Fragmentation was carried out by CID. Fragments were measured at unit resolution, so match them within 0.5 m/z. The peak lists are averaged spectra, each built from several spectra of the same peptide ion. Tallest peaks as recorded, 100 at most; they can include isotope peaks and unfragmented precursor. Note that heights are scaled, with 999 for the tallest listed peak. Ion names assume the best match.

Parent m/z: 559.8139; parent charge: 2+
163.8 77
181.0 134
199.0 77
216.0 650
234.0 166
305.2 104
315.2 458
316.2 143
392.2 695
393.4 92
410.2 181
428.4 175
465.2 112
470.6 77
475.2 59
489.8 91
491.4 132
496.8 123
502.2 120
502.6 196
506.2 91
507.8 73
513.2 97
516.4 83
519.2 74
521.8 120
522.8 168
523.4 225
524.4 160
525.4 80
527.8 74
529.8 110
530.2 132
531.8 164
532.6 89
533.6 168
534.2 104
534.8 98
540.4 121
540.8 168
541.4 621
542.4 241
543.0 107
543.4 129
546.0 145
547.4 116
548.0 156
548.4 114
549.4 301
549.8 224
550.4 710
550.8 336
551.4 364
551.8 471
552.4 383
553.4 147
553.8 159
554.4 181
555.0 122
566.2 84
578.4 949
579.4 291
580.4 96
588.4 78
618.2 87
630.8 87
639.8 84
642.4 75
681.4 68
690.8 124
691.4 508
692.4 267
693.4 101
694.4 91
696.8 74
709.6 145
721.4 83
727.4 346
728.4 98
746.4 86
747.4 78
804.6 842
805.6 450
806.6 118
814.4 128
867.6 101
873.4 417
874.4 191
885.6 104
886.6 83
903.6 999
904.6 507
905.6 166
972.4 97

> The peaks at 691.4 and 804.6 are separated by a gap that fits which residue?
Here the gap is 113.2, a match for leucine or isoleucine (L/I) with its residue mass of 113.1.

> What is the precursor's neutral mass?
Mass (neutral) 1117.613 Da, computed as (m/z − 1.00728) × 2.

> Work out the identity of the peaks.
199.0 = b2-NH3, 216.0 = b2, 305.2 = y3, 315.2 = b3, 392.2 = y4, 393.4 = y4 13C, 410.2 = b4-H2O, 428.4 = b4, 516.4 = y9^2, 523.4 = b5-H2O, 541.4 = b5, 542.4 = b5 13C, 550.8 = parent-H2O^2, 551.8 = parent-NH3^2, 578.4 = y5, 579.4 = y5 13C, 691.4 = y6, 692.4 = y6 13C, 727.4 = b6, 728.4 = b6 13C, 804.6 = y7, 805.6 = y7 13C, 814.4 = b7, 885.6 = b8, 903.6 = y8, 904.6 = y8 13C

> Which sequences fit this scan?
SQVLLWSASK, 99%